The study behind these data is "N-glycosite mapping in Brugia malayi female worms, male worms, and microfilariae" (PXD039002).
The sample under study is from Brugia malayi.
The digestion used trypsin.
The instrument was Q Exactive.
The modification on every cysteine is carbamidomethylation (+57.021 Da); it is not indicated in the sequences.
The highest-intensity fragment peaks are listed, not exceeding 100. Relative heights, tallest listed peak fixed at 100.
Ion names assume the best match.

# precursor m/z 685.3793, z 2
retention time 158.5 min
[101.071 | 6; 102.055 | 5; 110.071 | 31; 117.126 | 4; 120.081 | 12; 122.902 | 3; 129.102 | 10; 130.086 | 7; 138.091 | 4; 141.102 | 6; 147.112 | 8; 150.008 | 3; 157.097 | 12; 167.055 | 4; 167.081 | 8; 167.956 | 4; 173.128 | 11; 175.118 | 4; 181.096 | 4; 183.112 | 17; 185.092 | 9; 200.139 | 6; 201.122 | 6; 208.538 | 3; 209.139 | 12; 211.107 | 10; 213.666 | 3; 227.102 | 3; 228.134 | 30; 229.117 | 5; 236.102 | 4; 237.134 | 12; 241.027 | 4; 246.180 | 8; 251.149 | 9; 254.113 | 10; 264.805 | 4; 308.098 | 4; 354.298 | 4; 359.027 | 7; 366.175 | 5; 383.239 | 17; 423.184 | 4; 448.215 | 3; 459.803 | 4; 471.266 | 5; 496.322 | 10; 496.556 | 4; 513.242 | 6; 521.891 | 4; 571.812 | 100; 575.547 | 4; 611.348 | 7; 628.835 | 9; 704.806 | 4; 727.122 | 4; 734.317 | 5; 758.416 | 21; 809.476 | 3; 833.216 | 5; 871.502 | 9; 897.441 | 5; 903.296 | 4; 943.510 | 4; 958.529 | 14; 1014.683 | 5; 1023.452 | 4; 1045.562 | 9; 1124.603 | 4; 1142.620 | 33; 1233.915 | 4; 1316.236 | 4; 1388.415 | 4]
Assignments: 147.11 (y1+ +K); 246.18 (y2+ +V); 383.24 (y3+ +H); 496.32 (y4+ +I); 611.35 (y5+ +D); 758.42 (y6+ +F); 871.50 (y7+ +I); 958.53 (y8+ +S); 1045.56 (y9+ +S); 1142.62 (y10+ +P); 571.81 (y10++); 628.84 (y11++ +N); 228.13 (b2+ +IN); 129.10 (y1-H2O+); 130.09 (y1-NH3+); 1124.60 (y10-H2O+); 211.11 (b2-NH3+); 200.14 (a2+); 157.10 (internal-PS-CO); 167.08 (internal-PS-H2O); 173.13 (internal-SI-CO); 183.11 (internal-SI-H2O); 185.09 (internal-PS); 201.12 (internal-SI); 209.14 (internal-HV-CO); 229.12 (internal-DI); 237.13 (internal-HV); 251.15 (internal-IH); 366.18 (internal-DIH); 513.24 (internal-FDIH); 110.07 (Imm-H); 120.08 (Imm-F)
Potential peptides: {"INPSSIFDIHVK": "very strong, 99%"}
Modified residues: none
Calculated mass: 1368.7402 Da
Precursor error: +2.8 ppm
Share of listed intensity explained: 73%
Bond coverage: 11 of 11
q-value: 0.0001
Protein match: Alpha-1,4 glucan phosphorylase (bma-pygl-1, A0A0K0JKZ9)
Protein's organism: Brugia malayi
Order not shown by the fragments: none